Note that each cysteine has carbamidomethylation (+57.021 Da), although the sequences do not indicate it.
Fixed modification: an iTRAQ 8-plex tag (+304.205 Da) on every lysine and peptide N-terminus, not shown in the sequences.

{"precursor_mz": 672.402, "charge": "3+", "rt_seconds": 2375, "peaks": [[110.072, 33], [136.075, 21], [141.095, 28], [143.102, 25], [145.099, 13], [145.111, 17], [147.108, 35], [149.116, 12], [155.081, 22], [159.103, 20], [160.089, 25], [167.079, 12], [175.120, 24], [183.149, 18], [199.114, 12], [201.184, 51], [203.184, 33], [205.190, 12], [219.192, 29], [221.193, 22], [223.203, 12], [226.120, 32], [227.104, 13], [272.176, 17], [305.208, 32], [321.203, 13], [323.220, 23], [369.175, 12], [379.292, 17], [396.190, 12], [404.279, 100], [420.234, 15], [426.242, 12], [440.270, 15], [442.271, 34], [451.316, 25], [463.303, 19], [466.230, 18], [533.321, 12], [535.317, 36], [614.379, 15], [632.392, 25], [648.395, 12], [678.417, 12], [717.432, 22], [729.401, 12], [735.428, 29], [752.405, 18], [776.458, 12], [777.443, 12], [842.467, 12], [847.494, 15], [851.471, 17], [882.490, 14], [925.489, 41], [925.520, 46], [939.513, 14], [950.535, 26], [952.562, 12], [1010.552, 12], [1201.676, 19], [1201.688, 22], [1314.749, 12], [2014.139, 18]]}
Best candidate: HFYVVIPQIYK
How sure: 99%
Lower-ranked matches: none in contention
Modifications: only the fixed ones
Intensity explained: 17%
Bonds covered: 7 of 10
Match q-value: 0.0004
Neutral mass: 2014.184 Da
Stretches of unproven order: F2-Y3, P7-I9
Peak assignments:
- Imm-H, 110.072
- Imm-Y, 136.075
- b4^2, 426.242
- b1, 442.271
- y1, 451.316
- y2, 614.379
- y8^2, 632.392
- b3, 752.405
- b4, 851.471
- b5, 950.535
- y5, 952.562

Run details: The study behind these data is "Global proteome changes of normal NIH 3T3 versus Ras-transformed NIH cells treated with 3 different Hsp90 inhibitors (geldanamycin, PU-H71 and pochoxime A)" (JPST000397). Sample from Mus musculus. Conditions of this sample: material: cultured fibroblast cells; time: 24 h treatment; medium: DMEM with 10% fetal bovine serum; mixed in run: normal NIH-3T3 and Ras-transformed NIH-3T3 cells treated with vehicle (DMSO), geldanamycin, PU-H71 or pochoxime A. enzyme=trypsin. MS used: TripleTOF 5600.